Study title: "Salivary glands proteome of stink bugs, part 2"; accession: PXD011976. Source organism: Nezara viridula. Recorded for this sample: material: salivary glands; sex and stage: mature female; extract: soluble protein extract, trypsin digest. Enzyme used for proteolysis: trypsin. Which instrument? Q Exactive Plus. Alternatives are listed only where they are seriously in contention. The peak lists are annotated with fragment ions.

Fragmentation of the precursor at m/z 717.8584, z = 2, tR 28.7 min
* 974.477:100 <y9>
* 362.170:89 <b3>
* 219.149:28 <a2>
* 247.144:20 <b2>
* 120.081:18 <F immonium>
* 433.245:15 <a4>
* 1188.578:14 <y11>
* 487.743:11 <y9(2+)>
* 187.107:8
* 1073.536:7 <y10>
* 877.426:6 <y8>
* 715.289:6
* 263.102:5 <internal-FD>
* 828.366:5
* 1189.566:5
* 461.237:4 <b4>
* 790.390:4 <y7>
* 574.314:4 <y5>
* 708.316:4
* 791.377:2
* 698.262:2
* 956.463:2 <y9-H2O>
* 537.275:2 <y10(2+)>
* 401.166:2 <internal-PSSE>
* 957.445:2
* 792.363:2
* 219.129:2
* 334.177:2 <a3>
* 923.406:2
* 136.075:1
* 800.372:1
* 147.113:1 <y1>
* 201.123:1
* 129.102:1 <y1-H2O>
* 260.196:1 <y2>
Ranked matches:
1. VFDVPSSENAEIK [firm, 99%]
Formula: C63H99N15O23; Monoisotopic mass: 1433.7038 Da; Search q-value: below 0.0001; Protein match: THD domain-containing protein (NEZAVI_LOCUS13833, A0A9P0HP71); Species: Nezara viridula; Neutral mass: 1433.702 Da; Order not fixed by the main ion series: V1-F2, S7-E8, N9-E11